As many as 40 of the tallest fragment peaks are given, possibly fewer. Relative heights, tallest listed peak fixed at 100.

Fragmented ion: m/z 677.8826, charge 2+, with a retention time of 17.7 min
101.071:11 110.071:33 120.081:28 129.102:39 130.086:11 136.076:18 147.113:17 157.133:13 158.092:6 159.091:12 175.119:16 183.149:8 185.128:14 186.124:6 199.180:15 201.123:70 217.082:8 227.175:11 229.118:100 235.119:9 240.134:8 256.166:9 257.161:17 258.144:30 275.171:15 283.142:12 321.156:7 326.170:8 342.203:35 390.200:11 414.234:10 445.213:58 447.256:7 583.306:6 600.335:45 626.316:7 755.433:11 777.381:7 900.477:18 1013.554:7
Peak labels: 101.071 [imm Q], 129.102 [y1-H2O], 130.086 [y1-NH3], 147.113 [y1], 186.124 [internal GK], 199.180 [internal LL-CO], 201.123 [a2], 227.175 [internal LL], 229.118 [b2], 257.161 [y2-H2O], 258.144 [y2-NH3], 275.171 [y2], 326.170 [internal DPL], 342.203 [b3], 390.200 [y3], 414.234 [internal LGKD], 583.306 [y5-NH3], 600.335 [y5], 755.433 [b7], 900.477 [y8], 1013.554 [y9]
Candidate sequences:
1) DLLLGKDPLDQK [0.70]
2) DLLLGKDPIDQK [0.30]
Mass alone cannot separate the I and L versions.

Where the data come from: Proteins were digested with trypsin. The instrument in this experiment was Q Exactive; ions were fragmented by HCD.